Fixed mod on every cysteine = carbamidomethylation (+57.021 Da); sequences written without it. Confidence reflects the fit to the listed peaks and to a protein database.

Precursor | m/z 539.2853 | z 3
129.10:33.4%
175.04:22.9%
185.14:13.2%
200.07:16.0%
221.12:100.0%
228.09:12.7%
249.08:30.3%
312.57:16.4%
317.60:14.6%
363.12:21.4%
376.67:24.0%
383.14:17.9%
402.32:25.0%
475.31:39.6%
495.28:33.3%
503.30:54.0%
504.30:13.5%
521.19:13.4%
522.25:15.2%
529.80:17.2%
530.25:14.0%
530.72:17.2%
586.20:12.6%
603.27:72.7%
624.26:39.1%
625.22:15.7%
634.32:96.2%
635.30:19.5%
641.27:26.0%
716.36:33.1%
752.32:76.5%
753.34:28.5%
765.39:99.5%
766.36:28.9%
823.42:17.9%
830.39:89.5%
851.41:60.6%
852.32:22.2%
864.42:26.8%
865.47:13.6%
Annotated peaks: 175.04 y1 +R, 402.32 y3 +VK, 503.30 y4 +T, 634.32 y5 +M, 317.60 y5++, 765.39 y6 +M, 383.14 y6++, 864.42 y7 +V, 495.28 b4, 624.26 b5 +E, 312.57 b5++, 752.32 b6 +Q, 376.67 b6++, 851.41 b7 +V, 504.30 y4 isotope, 635.30 y5 isotope, 753.34 b6 isotope, 766.36 y6 isotope, 852.32 b7 isotope, 865.47 y7 isotope
Plausible peptides:
1. (pyro)-QRVQEQVMMTVKR (0.99)
Error: +0.4 ppm
Intensity explained: 55%
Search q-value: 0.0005
From protein: Plakophilin-1 (PKP1, Q13835)
Neutral mass: 1614.834 Da

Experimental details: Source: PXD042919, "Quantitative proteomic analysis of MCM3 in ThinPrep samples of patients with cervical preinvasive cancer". Sample from Homo sapiens. The sample: material: cervical cytology cells (ThinPrep liquid-based sample); method: Orbitrap Fusion Lumos, DDA. Peptides were generated by digestion with trypsin. Fragment masses are of low resolution, good to about 0.5 m/z.